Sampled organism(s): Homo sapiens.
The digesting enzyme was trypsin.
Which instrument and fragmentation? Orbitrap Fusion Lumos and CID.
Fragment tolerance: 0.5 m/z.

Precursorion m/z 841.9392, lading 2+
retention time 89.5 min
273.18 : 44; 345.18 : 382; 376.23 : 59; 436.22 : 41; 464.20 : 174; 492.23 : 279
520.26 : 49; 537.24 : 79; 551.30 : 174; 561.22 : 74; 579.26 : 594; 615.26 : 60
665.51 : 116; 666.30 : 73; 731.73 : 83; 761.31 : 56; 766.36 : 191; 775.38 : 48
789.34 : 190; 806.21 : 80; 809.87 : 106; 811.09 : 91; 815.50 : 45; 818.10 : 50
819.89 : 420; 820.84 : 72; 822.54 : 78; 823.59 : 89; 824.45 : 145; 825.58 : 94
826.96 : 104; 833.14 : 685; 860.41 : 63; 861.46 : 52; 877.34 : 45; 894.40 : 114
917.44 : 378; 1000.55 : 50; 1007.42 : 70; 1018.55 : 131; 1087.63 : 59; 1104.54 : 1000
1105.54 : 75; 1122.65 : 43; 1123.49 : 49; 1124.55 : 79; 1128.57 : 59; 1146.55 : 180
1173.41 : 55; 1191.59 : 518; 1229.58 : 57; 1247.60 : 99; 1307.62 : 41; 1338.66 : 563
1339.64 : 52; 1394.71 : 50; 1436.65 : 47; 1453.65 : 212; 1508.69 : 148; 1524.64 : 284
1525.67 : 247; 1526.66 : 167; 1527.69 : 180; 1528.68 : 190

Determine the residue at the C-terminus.
Arginine (R)

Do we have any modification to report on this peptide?
Yes. Reportable: a TMT 6/10/11-plex tag on the N-terminus.

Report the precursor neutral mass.
By the relation M = (m/z − 1.00728) × 2, M is 1681.864 Da.

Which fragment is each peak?
436.22 y3, 537.24 y4, 766.36 y6, 894.40 y7, 1007.42 y8, 1104.54 y9, 1191.59 y10, 1338.66 y11, 345.18 b1, 492.23 b2, 579.26 b3, 789.34 b5, 917.44 b6, 1018.55 b7, 1146.55 b8, 1247.60 b9, 1394.71 b10, 1508.69 b11, 520.26 y4-NH3, 877.34 y7-NH3, 1087.63 y9-NH3, 561.22 b3-H2O, 1000.55 b7-H2O, 1128.57 b8-H2O, 1229.58 b9-H2O, 464.20 a2, 551.30 a3, 761.31 a5, 833.14 p-H2O 2+, 1105.54 y9 isotope, 1339.64 y11 isotope

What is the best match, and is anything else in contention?
[TMT6plex]-DFSPLQTQTFNR, 99%

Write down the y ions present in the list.
y3, y4, y6, y7, y8, y9, y10 and y11.